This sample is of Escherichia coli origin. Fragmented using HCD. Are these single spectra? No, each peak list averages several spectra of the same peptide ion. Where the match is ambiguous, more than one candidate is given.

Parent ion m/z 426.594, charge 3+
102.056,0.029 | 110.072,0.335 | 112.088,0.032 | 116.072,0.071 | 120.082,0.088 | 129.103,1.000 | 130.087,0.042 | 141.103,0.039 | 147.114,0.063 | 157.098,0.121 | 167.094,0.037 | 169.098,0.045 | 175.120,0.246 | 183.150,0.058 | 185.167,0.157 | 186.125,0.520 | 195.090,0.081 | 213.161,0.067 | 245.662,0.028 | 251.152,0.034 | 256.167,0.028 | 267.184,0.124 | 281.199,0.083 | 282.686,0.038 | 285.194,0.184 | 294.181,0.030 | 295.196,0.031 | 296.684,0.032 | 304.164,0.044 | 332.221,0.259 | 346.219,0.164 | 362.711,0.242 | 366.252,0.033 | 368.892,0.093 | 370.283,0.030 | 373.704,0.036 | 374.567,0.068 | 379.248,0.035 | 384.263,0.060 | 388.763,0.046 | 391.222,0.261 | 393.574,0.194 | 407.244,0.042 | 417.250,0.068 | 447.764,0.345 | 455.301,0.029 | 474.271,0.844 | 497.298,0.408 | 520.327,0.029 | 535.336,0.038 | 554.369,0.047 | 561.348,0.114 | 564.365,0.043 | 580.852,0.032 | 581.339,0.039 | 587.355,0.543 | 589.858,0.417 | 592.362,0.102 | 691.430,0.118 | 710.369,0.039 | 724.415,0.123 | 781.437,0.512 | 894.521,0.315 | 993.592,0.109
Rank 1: VGKVLGHLGLER - confident, 99%
Modified residues: none
Share of listed intensity explained: 85%
Protein: Large ribosomal subunit assembly factor BipA (bipA, P0DTT0)
Position in protein: 251-262
Organism: Escherichia coli
Residues the ladder does not order: none
Peaks accounted for: {"129.103": "a2", "474.271": "y4", "587.355": "y5", "186.125": "int(GK)", "781.437": "y7", "589.858": "y11++", "497.298": "y9++", "447.764": "y8++", "110.072": "immonium H", "894.521": "y8", "391.222": "y7++", "175.120": "y1", "362.711": "y6++", "393.574": "y11+++", "285.194": "b3", "346.219": "b7++", "185.167": "int(VL-CO)", "267.184": "b3-H2O", "724.415": "y6", "157.098": "b2", "691.430": "b7", "561.348": "y10++", "993.592": "y9", "195.090": "int(GH)", "417.250": "y3", "374.567": "y10+++", "213.161": "int(VL)", "384.263": "b4", "554.369": "b6", "304.164": "y2", "407.244": "int(VLGH)", "581.339": "y11-NH3++", "167.094": "int(GH-CO)", "251.152": "int(HL)", "366.252": "b4-H2O", "580.852": "y11-H2O++", "112.088": "immonium R-NH3", "294.181": "y5++", "102.056": "immonium E"}